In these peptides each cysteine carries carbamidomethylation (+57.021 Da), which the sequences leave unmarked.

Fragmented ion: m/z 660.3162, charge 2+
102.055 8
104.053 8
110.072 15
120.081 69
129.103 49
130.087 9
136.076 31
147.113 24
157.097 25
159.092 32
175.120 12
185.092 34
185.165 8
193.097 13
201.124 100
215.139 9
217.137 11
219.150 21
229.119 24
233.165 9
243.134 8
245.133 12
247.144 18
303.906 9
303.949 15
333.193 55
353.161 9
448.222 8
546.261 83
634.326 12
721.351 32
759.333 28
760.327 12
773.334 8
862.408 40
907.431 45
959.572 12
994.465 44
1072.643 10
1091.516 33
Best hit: DLPSWSSVDWK [confident]
Modifications: none; Formula: C61H86N14O19; Monoisotopic mass: 1318.6194 Da; Error: -1.2 ppm; Backbone bonds with an ion: 8 of 10; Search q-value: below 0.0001; Species: Mus musculus; Measured neutral mass: 1318.618 Da; Order taken from the database: D1-L2, S7-V8
Fragment matches:
a2: 201.124
y9^2: 546.261
y2: 333.193
y1-H2O: 129.103
y7: 907.431
y8: 994.465
int(PS): 185.092
y9: 1091.516
y6: 721.351
imm. W: 159.092
int(PS-CO): 157.097
b2: 229.119
y1: 147.113
y5: 634.326
y1-NH3: 130.087
y3: 448.222

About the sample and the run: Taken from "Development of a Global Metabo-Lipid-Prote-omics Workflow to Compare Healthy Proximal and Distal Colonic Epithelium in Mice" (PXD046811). Sample species: Mus musculus. Experimental condition: genotype: wild type; health: healthy. The proteins underwent trypsin digestion. The measurements used Q Exactive HF-X as the mass spectrometer and HCD for fragmentation.